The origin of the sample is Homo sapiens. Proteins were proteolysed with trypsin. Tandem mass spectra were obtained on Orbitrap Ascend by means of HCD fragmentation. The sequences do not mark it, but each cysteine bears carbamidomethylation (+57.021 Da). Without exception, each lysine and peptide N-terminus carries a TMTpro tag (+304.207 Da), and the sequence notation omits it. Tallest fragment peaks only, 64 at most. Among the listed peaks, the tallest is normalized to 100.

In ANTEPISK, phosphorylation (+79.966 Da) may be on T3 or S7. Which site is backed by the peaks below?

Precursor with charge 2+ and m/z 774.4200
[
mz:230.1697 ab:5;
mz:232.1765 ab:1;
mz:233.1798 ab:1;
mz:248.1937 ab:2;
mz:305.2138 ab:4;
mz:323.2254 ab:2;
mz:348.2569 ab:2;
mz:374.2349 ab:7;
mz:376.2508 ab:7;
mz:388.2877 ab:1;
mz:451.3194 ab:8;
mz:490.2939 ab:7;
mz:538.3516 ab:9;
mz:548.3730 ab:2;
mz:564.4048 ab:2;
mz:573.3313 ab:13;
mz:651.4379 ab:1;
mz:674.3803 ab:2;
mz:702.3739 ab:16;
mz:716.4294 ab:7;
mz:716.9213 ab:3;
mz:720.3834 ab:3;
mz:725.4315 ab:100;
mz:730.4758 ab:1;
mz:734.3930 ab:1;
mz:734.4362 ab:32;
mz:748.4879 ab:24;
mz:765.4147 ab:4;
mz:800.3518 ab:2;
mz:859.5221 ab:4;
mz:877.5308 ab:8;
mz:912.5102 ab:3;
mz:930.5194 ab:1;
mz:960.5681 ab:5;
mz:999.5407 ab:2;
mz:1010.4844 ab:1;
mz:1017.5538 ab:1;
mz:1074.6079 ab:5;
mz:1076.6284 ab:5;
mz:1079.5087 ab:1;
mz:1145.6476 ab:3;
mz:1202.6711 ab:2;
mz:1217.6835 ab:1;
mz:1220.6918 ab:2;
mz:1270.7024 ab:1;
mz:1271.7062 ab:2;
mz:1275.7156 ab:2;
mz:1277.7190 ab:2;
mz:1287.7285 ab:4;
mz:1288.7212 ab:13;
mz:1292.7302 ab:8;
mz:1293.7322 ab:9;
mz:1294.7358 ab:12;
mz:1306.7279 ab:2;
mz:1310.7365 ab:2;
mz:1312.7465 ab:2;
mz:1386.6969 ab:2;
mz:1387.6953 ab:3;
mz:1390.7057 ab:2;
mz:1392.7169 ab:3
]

The modification is located at T3, i.e. ANT[Phospho]EPISK. The assignment to T3 agrees with y2 at 538.3516, y4 at 748.4879 and y5 at 877.5308, while the assignment to S7 does not.

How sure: 0.99
Labelled peaks: 725.4315 = prec-H3PO4++; 748.4879 = y4; 702.3739 = b4-H3PO4; 573.3313 = b3-H3PO4; 538.3516 = y2; 451.3194 = y1; 877.5308 = y5; 376.2508 = b1; 490.2939 = b2; 960.5681 = y6-H3PO4; 1074.6079 = y7-H3PO4; 765.4147 = prec-H2O++; 305.2138 = whole tag; 859.5221 = y5-H2O; 912.5102 = b6-H3PO4; 999.5407 = b7-H3PO4; 800.3518 = b4; 348.2569 = a1; 1010.4844 = b6; 730.4758 = y4-H2O; 651.4379 = y3; 1079.5087 = b7-H2O